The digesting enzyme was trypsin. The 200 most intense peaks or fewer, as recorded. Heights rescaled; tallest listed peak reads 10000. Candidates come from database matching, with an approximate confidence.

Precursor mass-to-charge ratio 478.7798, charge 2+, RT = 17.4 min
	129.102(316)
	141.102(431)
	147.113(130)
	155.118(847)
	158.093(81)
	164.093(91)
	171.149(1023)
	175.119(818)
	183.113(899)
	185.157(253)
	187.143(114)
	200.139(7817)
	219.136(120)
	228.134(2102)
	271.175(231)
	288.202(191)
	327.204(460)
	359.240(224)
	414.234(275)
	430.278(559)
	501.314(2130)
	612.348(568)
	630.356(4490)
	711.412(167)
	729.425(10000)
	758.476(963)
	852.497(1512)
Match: NIVEAAAIR, near certain, 99%
Modified residues: none | Chemical formula: C41H73N13O13 | Precursor mass error: -0.0 ppm | Observed mass: 955.545 Da
Labelled peaks: [(158.093, "y1-NH3"), (175.119, "y1"), (200.139, "a2"), (228.134, "b2"), (271.175, "y2-NH3"), (288.202, "y2"), (327.204, "b3"), (359.240, "y3"), (430.278, "y4"), (501.314, "y5"), (612.348, "y6-H2O"), (630.356, "y6"), (711.412, "y7-H2O"), (729.425, "y7")]